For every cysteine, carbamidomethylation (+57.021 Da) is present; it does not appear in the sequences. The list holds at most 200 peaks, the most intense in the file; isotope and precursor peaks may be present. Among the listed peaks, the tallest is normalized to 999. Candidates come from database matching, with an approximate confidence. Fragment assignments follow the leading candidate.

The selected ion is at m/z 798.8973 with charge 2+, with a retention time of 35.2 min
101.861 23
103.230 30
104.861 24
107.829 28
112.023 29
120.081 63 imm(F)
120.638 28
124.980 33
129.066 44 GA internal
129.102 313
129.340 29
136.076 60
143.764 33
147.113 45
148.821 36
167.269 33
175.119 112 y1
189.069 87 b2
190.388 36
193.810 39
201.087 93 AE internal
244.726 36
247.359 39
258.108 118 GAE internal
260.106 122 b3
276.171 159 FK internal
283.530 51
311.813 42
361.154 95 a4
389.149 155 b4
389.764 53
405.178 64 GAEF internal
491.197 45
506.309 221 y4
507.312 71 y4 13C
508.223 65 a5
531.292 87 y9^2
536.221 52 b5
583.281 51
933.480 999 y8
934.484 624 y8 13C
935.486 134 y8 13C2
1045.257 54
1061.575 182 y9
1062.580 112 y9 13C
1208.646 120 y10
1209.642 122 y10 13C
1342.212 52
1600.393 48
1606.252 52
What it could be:
1. MGAEFKPTNDFALR (prob. 0.99)
Mods: none | Elemental formula: C71H109N19O21S | Monoisotopic mass: 1595.7766 Da | Error: +2.1 ppm | Explained intensity: 74% | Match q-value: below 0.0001 | Protein: Hemin receptor (CTM53_00270, A0AAJ3VD80) | Location: 415-428 | Protein's organism: Prevotella intermedia | Order not fixed by the main ion series: M1-G2, P7-D10, F11-L13

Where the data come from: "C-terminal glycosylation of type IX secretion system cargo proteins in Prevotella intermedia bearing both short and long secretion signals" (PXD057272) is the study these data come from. Origin (species): Prevotella intermedia ATCC 25611 = DSM 20706. Recorded for this sample: strain: ATCC 25611; medium: brain-heart infusion and tryptic soy broth with hemin, vitamin K and cysteine; time: 24 h growth. The proteins were cleaved with trypsin. Instrument | Orbitrap Fusion Lumos.